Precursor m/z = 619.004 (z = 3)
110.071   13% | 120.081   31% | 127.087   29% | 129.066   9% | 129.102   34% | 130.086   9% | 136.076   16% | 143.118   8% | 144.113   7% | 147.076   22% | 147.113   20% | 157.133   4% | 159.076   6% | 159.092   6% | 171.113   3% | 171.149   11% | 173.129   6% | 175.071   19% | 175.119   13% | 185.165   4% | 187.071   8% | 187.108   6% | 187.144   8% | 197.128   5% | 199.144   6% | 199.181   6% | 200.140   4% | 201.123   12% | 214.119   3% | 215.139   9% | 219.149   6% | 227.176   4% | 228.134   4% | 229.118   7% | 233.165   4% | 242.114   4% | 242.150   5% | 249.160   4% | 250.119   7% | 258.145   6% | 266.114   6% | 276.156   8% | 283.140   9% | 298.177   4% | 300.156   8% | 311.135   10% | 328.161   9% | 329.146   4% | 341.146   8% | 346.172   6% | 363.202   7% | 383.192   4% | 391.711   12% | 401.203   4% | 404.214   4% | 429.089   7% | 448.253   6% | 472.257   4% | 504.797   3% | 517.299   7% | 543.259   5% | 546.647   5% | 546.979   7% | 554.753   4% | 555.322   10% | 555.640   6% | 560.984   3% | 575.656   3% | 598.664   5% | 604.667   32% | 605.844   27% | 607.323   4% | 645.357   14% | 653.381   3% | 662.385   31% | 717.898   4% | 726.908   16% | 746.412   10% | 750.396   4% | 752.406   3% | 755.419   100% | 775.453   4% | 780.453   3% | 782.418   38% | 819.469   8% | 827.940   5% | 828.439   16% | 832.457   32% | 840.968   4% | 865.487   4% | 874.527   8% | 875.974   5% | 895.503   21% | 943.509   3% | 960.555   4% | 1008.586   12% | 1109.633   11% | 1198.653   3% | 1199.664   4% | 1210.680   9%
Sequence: (+43.01)-SSKGELTTLIHQLQEK
ID confidence: high, 85%
Alternatives: SSK(+43.01)GELTTLIHQLQEK (very low, 15%)
Positional isomers that this scan does not fully resolve.
Modifications: carbamylation on the N-terminus
Calculated mass: 1853.9847 Da
Protein match: Kinectin (KTN1, Q86UP2)
Position in protein: 322-337
Observed mass: 1853.990 Da
Order taken from the database: none
Ion assignments, assuming the first:
110.071	Imm-H
129.102	y1-H2O+
130.086	y1-NH3+
147.113	y1+
159.076	int(GE-CO)
187.071	int(GE)
187.144	int(LT-CO)
197.128	int(LT-H2O)
199.181	int(LI-CO)
215.139	int(LT)
227.176	int(LI)
242.150	int(QL)
258.145	y2-H2O+
276.156	y2+
300.156	int(GEL)
328.161	b3-H2O+
329.146	b3-NH3+
346.172	b3+
391.711	y6++
401.203	int(GELT)
404.214	y3+
448.253	y7++
504.797	y8++
517.299	y4+
546.647	y14+++
546.979	y14+++ isotope
555.322	y9++
575.656	y15+++
605.844	y10++
645.357	y5+
653.381	y11-H2O++
662.385	y11++
717.898	y12-H2O++
726.908	y12++
746.412	y13-H2O++
755.419	y13++
782.418	y6+
819.469	y14++
895.503	y7+
1008.586	y8+
1109.633	y9+
1210.680	y10+

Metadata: The sample material stems from Homo sapiens. Experimental condition: clinical group: histologically normal; time: adult; material: adrenal gland; extract: SDS-PAGE gel protein fractionation; method: gel fractionation, LTQ Orbitrap Velos; fraction: 02. The protein sample was treated with trypsin for digestion. The fragmentation method was HCD.